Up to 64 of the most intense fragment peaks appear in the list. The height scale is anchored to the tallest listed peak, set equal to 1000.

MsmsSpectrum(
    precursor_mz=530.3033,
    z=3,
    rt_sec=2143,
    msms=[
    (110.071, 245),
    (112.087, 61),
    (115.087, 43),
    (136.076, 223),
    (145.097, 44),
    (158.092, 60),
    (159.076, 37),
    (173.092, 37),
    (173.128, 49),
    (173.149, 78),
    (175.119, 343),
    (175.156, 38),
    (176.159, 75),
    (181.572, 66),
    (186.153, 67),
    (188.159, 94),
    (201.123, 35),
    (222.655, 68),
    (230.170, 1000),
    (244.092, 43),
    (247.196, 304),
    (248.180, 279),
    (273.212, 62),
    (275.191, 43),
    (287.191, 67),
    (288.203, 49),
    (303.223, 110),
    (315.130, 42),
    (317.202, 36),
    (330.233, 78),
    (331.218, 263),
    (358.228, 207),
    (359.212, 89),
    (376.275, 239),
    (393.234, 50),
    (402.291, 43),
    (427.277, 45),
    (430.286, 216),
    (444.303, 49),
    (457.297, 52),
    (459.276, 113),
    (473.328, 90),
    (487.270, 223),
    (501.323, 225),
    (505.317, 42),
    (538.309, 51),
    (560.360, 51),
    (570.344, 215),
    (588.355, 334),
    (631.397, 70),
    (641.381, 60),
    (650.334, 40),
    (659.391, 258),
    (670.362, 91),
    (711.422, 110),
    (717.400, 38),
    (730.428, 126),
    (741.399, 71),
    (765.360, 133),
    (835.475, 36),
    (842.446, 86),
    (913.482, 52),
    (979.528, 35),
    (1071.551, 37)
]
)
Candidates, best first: {"(tmt)-TVASAATANEIRR": "98%"}
Monoisotopic mass: 1587.8896 Da; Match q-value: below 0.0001; Protein match: RalBP1-associated Eps domain-containing protein 1 (Reps1, O54916); Protein's organism: Mus musculus; Measured neutral mass: 1587.888 Da; Order not shown by the fragments: T7-E10, I11-R12
Interpreted peaks: y1 175.119, y3 444.303, y3^2 222.655, b1 331.218, b2 430.286, b3 501.323, b4 588.355, b5 659.391, b6 730.428, y1-NH3 158.092, y3-NH3 427.277, y5-NH3 670.362, y6-NH3 741.399, y7-NH3 842.446, y8-NH3 913.482, y10-NH3 1071.551, b4-H2O 570.344, b5-H2O 641.381, a1 303.223, a2 402.291, a3 473.328, a4 560.360, a5 631.397, int. ANE 315.130, immonium R-NH3 112.087, intact tag 230.170

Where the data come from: Source organism: Mus musculus. Conditions of this sample: strain: C57BL/6J background; material: hippocampus; time: postnatal day 20; extract: total proteome (phospho-enrichment flow-through), high-pH reversed-phase fraction; tmt mix: 5 control and 5 Ndr1/2 double knockout hippocampi; fraction: high-pH fraction 4. For digestion, trypsin was used. MS/MS on Orbitrap Eclipse, fragmentation by HCD.